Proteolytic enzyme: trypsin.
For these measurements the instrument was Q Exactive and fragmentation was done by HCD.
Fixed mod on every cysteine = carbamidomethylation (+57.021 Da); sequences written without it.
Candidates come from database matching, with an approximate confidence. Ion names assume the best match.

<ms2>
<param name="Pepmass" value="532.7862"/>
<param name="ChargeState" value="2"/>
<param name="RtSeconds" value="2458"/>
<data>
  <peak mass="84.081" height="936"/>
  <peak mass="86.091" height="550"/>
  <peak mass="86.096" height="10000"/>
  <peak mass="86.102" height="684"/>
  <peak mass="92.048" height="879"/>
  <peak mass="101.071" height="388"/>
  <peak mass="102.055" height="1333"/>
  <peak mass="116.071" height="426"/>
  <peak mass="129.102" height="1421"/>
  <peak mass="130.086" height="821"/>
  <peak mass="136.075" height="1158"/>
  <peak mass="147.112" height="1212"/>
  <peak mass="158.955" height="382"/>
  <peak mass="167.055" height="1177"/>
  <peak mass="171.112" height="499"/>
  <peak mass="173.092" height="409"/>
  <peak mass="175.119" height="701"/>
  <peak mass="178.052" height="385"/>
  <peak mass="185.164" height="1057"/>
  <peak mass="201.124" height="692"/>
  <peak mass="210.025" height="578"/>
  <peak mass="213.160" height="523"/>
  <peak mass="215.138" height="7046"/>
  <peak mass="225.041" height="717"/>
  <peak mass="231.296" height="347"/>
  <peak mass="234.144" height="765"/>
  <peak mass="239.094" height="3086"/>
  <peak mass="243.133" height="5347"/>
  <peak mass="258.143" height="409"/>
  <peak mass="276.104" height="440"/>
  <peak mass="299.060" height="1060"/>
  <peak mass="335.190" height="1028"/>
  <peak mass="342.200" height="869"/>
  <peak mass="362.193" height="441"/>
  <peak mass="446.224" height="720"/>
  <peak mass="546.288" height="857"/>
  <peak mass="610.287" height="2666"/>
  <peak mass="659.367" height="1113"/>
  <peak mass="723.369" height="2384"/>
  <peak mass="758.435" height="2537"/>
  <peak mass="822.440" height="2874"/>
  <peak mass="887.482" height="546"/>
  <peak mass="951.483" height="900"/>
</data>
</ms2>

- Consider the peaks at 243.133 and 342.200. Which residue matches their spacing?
  Measured gap 99.067 versus residue mass 99.068: a match to valine (V).

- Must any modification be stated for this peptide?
  Reportable modification: yes; oxidation on M5.

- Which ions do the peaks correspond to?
  147.112 → y1 +K
234.144 → y2 +S
335.190 → y3 +T
610.287 → y5 +M(+15.99)Q
723.369 → y6 +I
362.193 → y6^2+
822.440 → y7 +V
951.483 → y8 +E
243.133 → b2 +LE
342.200 → b3 +V
129.102 → y1-18
130.086 → y1-17
446.224 → y4-17
546.288 → y5-64
659.367 → y6-64
758.435 → y7-64
887.482 → y8-64
215.138 → a2
185.164 → internal VI-28
213.160 → internal VI
84.081 → K-17 immonium
86.096 → L/I immonium
101.071 → Q immonium
102.055 → E immonium

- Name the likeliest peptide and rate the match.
  LEVIM(+15.99)QTSK
Match confidence: confident

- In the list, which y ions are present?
  y1, y2, y3, y5, y6, y7 and y8.